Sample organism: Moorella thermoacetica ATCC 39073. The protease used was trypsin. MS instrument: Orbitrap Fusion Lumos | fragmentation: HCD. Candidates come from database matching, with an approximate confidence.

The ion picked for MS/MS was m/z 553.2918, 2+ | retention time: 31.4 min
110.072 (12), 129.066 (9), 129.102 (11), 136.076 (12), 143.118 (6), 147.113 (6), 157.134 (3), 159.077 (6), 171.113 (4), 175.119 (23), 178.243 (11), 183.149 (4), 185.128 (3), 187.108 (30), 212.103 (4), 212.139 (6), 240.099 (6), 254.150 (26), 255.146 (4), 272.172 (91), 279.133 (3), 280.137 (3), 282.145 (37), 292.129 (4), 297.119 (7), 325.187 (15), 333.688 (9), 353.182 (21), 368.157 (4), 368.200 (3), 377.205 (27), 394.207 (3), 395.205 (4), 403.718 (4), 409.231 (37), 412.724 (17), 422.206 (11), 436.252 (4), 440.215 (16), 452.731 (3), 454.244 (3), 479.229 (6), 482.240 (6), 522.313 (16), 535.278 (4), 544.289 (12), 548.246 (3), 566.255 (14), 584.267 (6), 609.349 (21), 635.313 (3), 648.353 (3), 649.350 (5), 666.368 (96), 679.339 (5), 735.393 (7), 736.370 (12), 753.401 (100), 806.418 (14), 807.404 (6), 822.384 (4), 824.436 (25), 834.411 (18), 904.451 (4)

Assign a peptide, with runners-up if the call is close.
[-17.0265]-QGLASGSLHPR - 0.99

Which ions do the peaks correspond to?
y1 (175.119), y2 (272.172), y3 (409.231), y4 (522.313), y5 (609.349), y6 (666.368), y6++ (333.688), y7 (753.401), y7++ (377.205), y8 (824.436), y8++ (412.724), b3 (282.145), b4 (353.182), b5 (440.215), b7 (584.267), b9 (834.411), y2-NH3 (255.146), y6-H2O (648.353), y7-H2O (735.393), y7-NH3 (736.370), y7-H2O++ (368.200), y8-NH3 (807.404), y8-H2O++ (403.718), b5-H2O (422.206), b6-H2O (479.229), b7-H2O (566.255), b8-H2O (679.339), a3 (254.150), a4 (325.187), a9 (806.418), precursor-H2O++ (544.289), GL-CO internal (143.118), LA-CO internal (157.134), AS internal (159.077), GL internal (171.113), LA internal (185.128), GSLH internal (395.205), H immonium (110.072)

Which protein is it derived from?
Tyrosine--tRNA ligase (tyrS, Q2RHS8), residues 291 to 301; number of other genes with the same peptide: 1.

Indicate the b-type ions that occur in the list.
b3, b4, b5, b7 and b9.

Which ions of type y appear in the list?
y1, y2, y3, y4, y5, y6, y7 and y8.

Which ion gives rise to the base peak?
The annotation at m/z 753.401 is y7, which stands for the last 7 residues (SGSLHPR), charge 1+.